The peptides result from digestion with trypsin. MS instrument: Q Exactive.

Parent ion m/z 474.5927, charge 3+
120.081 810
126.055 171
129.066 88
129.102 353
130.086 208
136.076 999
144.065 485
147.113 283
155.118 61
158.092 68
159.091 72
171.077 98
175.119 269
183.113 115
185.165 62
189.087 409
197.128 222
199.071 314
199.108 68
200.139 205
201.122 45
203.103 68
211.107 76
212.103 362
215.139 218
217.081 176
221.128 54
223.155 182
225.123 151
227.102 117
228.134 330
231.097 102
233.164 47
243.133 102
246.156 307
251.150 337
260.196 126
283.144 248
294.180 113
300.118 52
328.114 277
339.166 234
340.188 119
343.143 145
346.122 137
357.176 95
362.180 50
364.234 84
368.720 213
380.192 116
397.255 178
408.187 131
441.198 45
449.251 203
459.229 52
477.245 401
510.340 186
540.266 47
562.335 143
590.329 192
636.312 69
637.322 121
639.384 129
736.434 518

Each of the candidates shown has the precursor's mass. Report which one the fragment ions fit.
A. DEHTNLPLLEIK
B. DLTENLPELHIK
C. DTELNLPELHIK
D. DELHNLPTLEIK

C fits best. b and y ions matched to peaks: 2 for A, 7 for B, 9 for C and 2 for D.

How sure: 99%
Ion assignments: 129.102 is y1-H2O; 130.086 is y1-NH3; 147.113 is y1; 189.087 is a2; 199.071 is b2-H2O; 217.081 is b2; 260.196 is y2; 328.114 is b3-H2O; 339.166 is internal ELN-H2O; 340.188 is internal LPE; 346.122 is b3; 357.176 is internal ELN; 362.180 is internal ELH-H2O; 364.234 is internal LHI; 368.720 is y6 2+; 380.192 is internal ELH; 397.255 is y3; 441.198 is b4-H2O; 477.245 is internal PELH; 510.340 is y4; 590.329 is internal PELHI; 639.384 is y5; 736.434 is y6